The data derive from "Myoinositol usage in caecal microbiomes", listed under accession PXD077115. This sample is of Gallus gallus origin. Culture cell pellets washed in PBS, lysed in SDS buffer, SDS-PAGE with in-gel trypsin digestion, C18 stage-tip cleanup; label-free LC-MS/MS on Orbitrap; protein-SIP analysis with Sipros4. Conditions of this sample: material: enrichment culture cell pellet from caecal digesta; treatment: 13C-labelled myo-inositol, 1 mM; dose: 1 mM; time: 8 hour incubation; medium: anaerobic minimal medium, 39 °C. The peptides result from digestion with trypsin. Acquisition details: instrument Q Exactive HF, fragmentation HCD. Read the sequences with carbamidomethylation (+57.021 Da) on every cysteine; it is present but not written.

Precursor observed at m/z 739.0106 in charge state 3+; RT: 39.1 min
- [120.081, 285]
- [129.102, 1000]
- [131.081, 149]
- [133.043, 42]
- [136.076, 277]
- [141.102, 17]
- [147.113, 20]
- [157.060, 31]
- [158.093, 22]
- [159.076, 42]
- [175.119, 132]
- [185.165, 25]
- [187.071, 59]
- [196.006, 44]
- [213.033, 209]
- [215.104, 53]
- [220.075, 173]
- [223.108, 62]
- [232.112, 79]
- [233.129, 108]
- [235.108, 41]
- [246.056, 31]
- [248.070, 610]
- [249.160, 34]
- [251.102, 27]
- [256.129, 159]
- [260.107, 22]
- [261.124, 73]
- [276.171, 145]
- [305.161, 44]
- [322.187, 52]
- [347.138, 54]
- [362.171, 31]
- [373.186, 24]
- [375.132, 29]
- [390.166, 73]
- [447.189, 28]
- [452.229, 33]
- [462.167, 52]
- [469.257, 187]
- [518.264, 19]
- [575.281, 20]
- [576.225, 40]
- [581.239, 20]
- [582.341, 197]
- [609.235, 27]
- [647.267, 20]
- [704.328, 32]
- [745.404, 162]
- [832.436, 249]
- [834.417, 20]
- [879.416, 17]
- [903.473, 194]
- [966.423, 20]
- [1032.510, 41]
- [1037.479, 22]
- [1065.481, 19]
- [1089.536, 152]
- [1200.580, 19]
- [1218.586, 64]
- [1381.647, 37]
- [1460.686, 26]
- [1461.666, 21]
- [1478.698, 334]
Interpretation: SCVDFKPYEGEASYIFFR
Reliability: 0.99
Next best: nothing close
Modifications: only the fixed ones | Formula: C103H143N23O30S | Calculated mass: 2214.0092 Da | Bonds covered: 16 of 17 | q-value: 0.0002 | Source protein: Meprin A subunit (MEP1A, A0A8V0XT72) | Position in protein: 113-130 | Taxon: Gallus gallus | Precursor neutral mass: 2214.010 Da | Order not fixed by the main ion series: S1-C2
Peak assignments: 175.119 [y1] | 322.187 [y2] | 469.257 [y3] | 582.341 [y4] | 745.404 [y5] | 832.436 [y6] | 903.473 [y7] | 1032.510 [y8] | 1089.536 [y9] | 1218.586 [y10] | 1381.647 [y11] | 1478.698 [y12] | 248.070 [b2] | 347.138 [b3] | 462.167 [b4] | 609.235 [b5] | 158.093 [y1-NH3] | 305.161 [y2-NH3] | 452.229 [y3-NH3] | 1200.580 [y10-H2O] | 1460.686 [y12-H2O] | 1461.666 [y12-NH3] | 220.075 [a2] | 581.239 [a5] | 131.081 [int AS-CO] | 159.076 [int AS] | 187.071 [int EG] | 215.104 [int VD] | 223.108 [int SY-CO] | 232.112 [int CV-CO] | 233.129 [int PY-CO] | 251.102 [int SY] | 260.107 [int CV] | 261.124 [int PY] | 276.171 [int FK] | 362.171 [int VDF] | 375.132 [int CVD] | 390.166 [int PYE] | 447.189 [int PYEG] | 518.264 [int KPYE] | 647.267 [int PYEGEA] | 120.081 [imm F] | 133.043 [imm C(cam)] | 136.076 [imm Y]